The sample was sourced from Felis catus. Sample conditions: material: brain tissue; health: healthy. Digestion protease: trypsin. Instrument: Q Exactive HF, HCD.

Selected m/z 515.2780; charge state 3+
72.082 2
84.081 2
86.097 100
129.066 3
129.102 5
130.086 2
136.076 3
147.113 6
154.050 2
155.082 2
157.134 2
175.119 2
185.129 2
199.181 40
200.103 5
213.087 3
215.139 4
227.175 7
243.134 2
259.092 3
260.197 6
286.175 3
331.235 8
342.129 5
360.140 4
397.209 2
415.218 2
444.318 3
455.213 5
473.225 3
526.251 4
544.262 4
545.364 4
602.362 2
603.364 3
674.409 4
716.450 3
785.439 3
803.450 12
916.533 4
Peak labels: 147.113 y1 | 129.102 y1-H2O | 130.086 y1-NH3 | 72.082 imm V | 84.081 imm K-NH3 | 86.097 imm L/I
Likeliest peptide: ISM[+15.9949]PDVDLDLKGPK [weak]; LIFYM[+15.9949]GAMNNILK [very weak]
Likely co-fragmented peptide: IIEETLALK, charge 2, m/z 515.31; its peaks: 227.175 b2 | 260.197 y2 | 331.235 y3 | 444.318 y4 | 545.364 y5 | 674.409 y6 | 803.450 y7 | 916.533 y8